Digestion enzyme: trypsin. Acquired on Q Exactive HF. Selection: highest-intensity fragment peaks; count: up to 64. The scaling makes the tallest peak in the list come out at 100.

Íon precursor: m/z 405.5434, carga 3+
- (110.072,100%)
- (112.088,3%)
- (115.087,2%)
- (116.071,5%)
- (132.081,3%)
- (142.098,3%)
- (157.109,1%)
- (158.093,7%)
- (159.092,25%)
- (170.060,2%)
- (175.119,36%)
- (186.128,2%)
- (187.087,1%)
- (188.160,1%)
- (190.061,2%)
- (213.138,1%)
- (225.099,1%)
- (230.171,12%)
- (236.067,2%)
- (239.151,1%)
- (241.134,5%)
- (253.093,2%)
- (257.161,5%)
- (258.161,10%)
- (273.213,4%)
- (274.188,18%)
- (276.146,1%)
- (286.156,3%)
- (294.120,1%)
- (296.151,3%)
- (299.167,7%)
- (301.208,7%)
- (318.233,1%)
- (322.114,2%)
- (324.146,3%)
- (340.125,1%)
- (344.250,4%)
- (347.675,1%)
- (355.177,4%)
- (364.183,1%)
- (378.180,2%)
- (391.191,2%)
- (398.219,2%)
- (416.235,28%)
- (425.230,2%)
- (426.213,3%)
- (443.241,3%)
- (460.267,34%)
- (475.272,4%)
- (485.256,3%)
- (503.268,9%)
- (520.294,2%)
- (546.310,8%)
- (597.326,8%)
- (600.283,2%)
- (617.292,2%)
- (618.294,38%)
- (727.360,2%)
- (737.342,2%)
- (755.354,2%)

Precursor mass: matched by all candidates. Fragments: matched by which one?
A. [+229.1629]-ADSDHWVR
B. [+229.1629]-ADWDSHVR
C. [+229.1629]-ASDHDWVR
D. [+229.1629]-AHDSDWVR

A - [+229.1629]-ADSDHWVR. Matches (b and y ions) = 11 for A, 4 for B, 7 for C and 6 for D.

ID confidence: firm
Interpreted peaks: 110.072 [imm. H]; 112.088 [imm. R-NH3]; 157.109 [y1-H2O]; 158.093 [y1-NH3]; 159.092 [imm. W]; 175.119 [y1]; 225.099 [int. DH-CO]; 230.171 [cleaved tag]; 253.093 [int. DH]; 257.161 [y2-NH3]; 258.161 [int. WV-CO]; 273.213 [a1]; 274.188 [y2]; 286.156 [int. WV]; 296.151 [int. HW-CO]; 299.167 [y4²⁺]; 301.208 [b1]; 322.114 [int. SDH-H2O]; 324.146 [int. HW]; 340.125 [int. SDH]; 347.675 [y5-H2O²⁺]; 378.180 [b5²⁺]; 391.191 [y6-H2O²⁺]; 416.235 [b2]; 443.241 [y3-NH3]; 460.267 [y3]; 475.272 [a3]; 485.256 [b3-H2O]; 503.268 [b3]; 597.326 [y4]; 600.283 [b4-H2O]; 618.294 [b4]; 727.360 [a5]; 737.342 [b5-H2O]; 755.354 [b5]